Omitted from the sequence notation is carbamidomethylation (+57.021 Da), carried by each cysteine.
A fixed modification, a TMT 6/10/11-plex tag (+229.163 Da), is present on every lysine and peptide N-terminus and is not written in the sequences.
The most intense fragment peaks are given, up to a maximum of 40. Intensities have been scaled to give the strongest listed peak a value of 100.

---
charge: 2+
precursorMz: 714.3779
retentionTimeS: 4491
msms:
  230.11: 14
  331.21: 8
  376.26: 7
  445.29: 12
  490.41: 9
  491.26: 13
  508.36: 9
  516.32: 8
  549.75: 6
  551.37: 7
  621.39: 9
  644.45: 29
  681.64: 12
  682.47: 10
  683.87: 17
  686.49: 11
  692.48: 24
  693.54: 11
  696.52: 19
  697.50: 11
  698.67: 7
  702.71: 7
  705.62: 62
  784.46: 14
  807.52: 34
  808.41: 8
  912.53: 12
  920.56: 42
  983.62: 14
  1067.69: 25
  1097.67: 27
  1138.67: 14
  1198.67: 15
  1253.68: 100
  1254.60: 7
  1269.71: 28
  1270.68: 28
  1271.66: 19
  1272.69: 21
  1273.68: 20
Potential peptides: {"TNAQYLFADR": "99%"}
Mods: only the fixed ones
Elemental formula: C61[13C]4H99N16[15N]O19
Matched intensity: 61%
Neutral mass: 1426.741 Da
Residues the ladder does not order: none
Assignments:
508.36	y4
621.39	y5
784.46	y6
912.53	y7
983.62	y8
1097.67	y9
549.75	y9 2+
331.21	b1
445.29	b2
516.32	b3
644.45	b4
807.52	b5
920.56	b6
1067.69	b7
1138.67	b8
1253.68	b9
491.26	y4-NH3
705.62	parent-H2O 2+
808.41	b5 iso1
1254.60	b9 iso1

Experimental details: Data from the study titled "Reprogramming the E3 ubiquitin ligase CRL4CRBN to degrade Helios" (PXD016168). Derived from Homo sapiens. Digest: trypsin. Tandem mass spectra were obtained on Orbitrap Fusion Lumos by means of CID fragmentation. Expect fragment mass errors of up to 0.5 m/z.